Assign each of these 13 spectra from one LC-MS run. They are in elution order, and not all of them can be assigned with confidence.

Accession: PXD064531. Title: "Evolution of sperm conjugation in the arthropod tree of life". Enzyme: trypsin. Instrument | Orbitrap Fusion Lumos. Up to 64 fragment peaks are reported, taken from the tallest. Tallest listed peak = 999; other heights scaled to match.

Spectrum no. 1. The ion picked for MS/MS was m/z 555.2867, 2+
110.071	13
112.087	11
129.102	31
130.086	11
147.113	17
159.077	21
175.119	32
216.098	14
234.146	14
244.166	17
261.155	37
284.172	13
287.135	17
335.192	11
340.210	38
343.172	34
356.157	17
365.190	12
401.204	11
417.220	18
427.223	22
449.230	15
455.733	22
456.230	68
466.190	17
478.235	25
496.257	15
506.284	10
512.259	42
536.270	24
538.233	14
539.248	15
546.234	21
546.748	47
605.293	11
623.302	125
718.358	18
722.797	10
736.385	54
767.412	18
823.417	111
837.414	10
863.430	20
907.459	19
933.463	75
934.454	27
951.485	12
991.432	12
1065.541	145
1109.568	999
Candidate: no reliable match
Seems to contain ions of: SAQSISSNTSK, 2+, precursor 555.27. Ions: 147.113 = y(1); 159.077 = b(2); 234.146 = y(2); 287.135 = b(3); 335.192 = y(3); 536.270 = y(5); 623.302 = y(6); 736.385 = y(7); 823.417 = y(8)

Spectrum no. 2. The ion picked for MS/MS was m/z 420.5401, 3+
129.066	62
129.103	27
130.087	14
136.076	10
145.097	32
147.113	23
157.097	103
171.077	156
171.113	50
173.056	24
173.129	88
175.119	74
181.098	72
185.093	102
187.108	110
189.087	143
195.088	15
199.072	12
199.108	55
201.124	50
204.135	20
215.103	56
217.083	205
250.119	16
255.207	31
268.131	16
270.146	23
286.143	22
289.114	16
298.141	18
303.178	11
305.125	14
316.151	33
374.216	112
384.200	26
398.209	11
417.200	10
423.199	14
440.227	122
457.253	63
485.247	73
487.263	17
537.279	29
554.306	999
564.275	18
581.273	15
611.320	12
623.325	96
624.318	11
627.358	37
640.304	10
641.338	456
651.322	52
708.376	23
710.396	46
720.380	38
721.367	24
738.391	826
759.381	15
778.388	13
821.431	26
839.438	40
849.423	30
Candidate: unidentified

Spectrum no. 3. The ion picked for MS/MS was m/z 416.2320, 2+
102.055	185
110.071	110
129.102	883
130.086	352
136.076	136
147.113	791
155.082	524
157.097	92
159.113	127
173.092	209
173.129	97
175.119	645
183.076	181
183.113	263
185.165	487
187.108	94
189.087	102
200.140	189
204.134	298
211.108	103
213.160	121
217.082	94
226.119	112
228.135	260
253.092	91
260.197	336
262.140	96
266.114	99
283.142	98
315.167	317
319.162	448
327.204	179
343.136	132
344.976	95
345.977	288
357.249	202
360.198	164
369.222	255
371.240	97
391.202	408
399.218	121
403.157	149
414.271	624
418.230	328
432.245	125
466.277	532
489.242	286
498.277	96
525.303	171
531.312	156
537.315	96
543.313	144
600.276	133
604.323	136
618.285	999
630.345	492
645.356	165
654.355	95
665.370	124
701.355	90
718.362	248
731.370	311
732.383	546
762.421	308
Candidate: VSNIVGDK (confidence 0.99)
Monoisotopic mass: 830.4498 Da
Mass error: -0.4 ppm
Share of listed intensity explained: 25%
Cleavages seen: 7 of 7
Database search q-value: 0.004
From protein: Short-chain dehydrogenase (g.27318, A0A1B6F671)
Peak identities: 129.102 = y(1)-H2O; 130.086 = y(1)-NH3; 147.113 = y(1); 159.113 = a(2); 187.108 = b(2); 262.140 = y(2); 283.142 = b(3)-H2O; 319.162 = y(3); 418.230 = y(4); 531.312 = y(5); 645.356 = y(6); 732.383 = y(7)

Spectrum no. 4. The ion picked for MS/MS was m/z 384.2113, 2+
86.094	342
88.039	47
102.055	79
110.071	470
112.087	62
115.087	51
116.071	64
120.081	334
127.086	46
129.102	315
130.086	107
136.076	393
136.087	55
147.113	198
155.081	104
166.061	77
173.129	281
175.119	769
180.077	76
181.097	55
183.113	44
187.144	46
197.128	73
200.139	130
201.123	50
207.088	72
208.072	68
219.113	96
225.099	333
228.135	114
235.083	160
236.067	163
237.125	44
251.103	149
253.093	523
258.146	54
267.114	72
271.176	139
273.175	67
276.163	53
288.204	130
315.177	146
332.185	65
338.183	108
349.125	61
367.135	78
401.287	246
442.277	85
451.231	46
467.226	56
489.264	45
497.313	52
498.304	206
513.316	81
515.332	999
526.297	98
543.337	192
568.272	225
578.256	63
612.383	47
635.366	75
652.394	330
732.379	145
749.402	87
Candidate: unknown

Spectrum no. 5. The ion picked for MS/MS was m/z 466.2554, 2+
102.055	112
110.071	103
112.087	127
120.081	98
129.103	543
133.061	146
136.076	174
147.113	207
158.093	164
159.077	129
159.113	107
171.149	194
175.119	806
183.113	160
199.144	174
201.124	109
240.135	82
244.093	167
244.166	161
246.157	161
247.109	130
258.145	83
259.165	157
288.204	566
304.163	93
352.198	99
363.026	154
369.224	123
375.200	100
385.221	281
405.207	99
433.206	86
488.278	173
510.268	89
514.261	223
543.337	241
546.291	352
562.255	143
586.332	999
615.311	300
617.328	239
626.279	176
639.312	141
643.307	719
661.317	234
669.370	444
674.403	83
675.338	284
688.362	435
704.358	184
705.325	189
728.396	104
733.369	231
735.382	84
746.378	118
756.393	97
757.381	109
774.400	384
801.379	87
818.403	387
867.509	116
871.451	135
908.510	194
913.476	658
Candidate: RIDEEIR at M+1 (confidence 0.90)
Monoisotopic mass: 929.4930 Da
Share of listed intensity explained: 33%
Cleavages seen: 6 of 6
Peak identities: 102.055 = immonium E; 112.087 = immonium R-NH3; 158.093 = y(1)-NH3; 175.119 = y(1); 288.204 = y(2); 385.221 = b(3); 514.261 = b(4); 546.291 = y(4); 615.311 = a(5); 626.279 = b(5)-NH3; 643.307 = b(5); 661.317 = y(5); 728.396 = a(6); 756.393 = b(6); 757.381 = y(6)-NH3; 774.400 = y(6)

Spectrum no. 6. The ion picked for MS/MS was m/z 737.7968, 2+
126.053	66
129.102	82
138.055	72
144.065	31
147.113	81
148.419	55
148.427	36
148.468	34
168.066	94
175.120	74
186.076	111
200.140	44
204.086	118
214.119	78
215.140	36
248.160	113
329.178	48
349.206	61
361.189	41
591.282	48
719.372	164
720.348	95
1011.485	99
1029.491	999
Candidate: no peptide assigned

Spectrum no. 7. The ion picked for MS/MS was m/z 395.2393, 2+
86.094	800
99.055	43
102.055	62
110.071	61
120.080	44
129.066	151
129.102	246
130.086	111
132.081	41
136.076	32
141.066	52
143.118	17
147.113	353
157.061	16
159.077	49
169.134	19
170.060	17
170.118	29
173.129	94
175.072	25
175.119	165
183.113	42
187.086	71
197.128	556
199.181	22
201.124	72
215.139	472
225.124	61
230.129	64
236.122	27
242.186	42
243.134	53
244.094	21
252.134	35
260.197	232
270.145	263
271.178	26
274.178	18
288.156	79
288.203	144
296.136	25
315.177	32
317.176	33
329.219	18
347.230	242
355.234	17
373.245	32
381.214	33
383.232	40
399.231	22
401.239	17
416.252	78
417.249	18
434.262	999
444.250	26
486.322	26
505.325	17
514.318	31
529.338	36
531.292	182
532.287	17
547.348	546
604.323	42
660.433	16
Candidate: EIISSLK (confidence 0.95)
Monoisotopic mass: 788.4644 Da
Mass error: -0.4 ppm
Share of listed intensity explained: 58%
Cleavages seen: 6 of 6
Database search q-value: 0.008
Peak identities: 102.055 = a(1); 129.102 = y(1)-H2O; 130.086 = y(1)-NH3; 147.113 = y(1); 157.061 = int SS-H2O; 173.129 = int IS-CO; 175.072 = int SS; 183.113 = int IS-H2O; 201.124 = int IS; 215.139 = a(2); 225.124 = b(2)-H2O; 242.186 = y(2)-H2O; 243.134 = b(2); 260.197 = y(2); 270.145 = int ISS-H2O; 274.178 = y(5)²⁺; 288.156 = int ISS; 329.219 = y(3)-H2O; 347.230 = y(3); 401.239 = int IISS; 416.252 = y(4)-H2O; 434.262 = y(4); 529.338 = y(5)-H2O; 547.348 = y(5); 660.433 = y(6)

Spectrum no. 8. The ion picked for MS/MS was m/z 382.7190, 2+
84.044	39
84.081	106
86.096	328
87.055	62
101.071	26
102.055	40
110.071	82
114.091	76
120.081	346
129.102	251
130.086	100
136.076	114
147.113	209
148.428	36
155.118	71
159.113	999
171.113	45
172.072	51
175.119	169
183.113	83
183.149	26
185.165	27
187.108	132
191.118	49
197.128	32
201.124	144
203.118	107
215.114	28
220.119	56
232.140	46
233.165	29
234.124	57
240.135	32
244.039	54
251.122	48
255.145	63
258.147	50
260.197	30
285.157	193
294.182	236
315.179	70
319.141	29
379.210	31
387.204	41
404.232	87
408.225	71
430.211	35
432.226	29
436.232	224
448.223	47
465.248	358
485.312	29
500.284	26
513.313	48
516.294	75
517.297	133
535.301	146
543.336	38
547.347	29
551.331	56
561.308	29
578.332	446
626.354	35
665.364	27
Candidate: SVIGNFK (confidence 0.90)
Monoisotopic mass: 763.4228 Da
Mass error: +0.8 ppm
Share of listed intensity explained: 60%
Cleavages seen: 5 of 6
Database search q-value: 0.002
From protein: Elongation factor 1-gamma (g.16936, A0A1B6GUQ3)
Peak identities: 84.081 = immonium K-NH3; 86.096 = immonium L/I; 87.055 = immonium N; 120.081 = immonium F; 129.102 = y(1)-H2O; 130.086 = y(1)-NH3; 147.113 = y(1); 159.113 = a(2); 171.113 = int IG; 172.072 = int GN; 187.108 = b(2); 285.157 = int IGN; 294.182 = y(2); 319.141 = int GNF; 408.225 = y(3); 432.226 = int IGNF; 448.223 = y(4)-NH3; 465.248 = y(4); 561.308 = y(5)-NH3; 578.332 = y(5)

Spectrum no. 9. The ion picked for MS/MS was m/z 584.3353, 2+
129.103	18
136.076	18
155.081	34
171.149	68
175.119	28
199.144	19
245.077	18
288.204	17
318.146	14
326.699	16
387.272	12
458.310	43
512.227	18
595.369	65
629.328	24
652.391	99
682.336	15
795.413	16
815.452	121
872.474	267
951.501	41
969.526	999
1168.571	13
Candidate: none found

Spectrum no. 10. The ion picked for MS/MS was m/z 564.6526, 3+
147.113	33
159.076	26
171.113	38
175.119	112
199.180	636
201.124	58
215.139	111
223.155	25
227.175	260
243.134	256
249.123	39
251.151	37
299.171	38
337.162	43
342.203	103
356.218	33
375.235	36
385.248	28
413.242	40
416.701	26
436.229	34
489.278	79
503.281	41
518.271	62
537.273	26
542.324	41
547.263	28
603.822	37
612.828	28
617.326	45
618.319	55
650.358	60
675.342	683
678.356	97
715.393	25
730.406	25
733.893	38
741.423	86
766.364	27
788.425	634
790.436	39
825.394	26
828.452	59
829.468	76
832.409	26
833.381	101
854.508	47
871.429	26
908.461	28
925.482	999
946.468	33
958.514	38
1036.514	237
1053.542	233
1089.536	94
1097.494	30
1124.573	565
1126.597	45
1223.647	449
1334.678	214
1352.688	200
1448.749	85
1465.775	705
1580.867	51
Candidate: no reliable match

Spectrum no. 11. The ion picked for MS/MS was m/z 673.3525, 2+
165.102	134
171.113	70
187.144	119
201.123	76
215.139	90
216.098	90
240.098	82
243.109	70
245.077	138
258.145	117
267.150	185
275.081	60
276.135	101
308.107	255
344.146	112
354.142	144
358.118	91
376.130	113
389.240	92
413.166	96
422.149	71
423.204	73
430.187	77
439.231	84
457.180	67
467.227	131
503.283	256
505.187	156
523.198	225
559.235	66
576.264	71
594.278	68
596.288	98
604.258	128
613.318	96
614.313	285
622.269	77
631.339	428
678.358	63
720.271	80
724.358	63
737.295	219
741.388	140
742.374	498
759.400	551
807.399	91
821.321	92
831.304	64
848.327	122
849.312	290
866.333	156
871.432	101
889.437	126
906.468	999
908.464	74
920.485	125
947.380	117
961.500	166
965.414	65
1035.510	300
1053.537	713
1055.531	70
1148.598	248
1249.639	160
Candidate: no reliable match
Seems to contain ions of: FC[Carbamidomethyl]NTVDEVFFQQNLEK, 3+, precursor 673.32. Ions: 308.107 = b(2); 389.240 = y(3); 422.149 = b(3); 503.283 = y(4); 523.198 = b(4); 622.269 = b(5); 631.339 = y(5); 737.295 = b(6); 759.400 = y(6); 866.333 = b(7); 906.468 = y(7); 1053.537 = y(8)

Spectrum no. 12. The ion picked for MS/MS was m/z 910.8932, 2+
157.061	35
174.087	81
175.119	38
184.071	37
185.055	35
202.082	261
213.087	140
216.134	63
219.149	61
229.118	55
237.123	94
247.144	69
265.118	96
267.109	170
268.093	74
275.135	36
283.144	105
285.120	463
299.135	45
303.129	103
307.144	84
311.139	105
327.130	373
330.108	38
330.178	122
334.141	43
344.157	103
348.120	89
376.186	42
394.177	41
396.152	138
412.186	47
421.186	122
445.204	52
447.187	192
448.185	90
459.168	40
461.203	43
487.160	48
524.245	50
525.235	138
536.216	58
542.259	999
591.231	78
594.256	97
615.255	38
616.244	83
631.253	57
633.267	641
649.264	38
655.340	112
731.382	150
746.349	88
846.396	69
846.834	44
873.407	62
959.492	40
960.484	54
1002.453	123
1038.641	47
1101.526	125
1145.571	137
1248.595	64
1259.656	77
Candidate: unassigned

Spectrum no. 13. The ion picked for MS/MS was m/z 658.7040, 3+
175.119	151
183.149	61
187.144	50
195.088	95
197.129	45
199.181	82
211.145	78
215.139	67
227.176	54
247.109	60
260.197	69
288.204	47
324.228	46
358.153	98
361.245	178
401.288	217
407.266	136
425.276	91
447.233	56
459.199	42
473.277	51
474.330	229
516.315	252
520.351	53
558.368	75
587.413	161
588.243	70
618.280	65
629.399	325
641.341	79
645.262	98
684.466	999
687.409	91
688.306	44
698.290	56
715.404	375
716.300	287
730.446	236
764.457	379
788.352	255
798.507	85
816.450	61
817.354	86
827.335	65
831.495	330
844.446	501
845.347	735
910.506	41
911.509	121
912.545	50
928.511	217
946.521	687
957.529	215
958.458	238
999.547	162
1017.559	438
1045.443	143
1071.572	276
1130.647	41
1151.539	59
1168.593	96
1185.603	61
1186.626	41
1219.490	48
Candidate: no confident match
Seems to contain ions of: GHYTEGAELADTTLDLIR, 3+, precursor 659.00. Ions: 175.119 = y(1); 195.088 = b(2); 288.204 = y(2); 358.153 = b(3); 401.288 = y(3); 459.199 = b(4); 516.315 = y(4); 588.243 = b(5); 629.399 = y(5); 645.262 = b(6); 716.300 = b(7); 730.446 = y(6); 831.495 = y(7); 845.347 = b(8); 946.521 = y(8); 1017.559 = y(9); 1130.647 = y(10)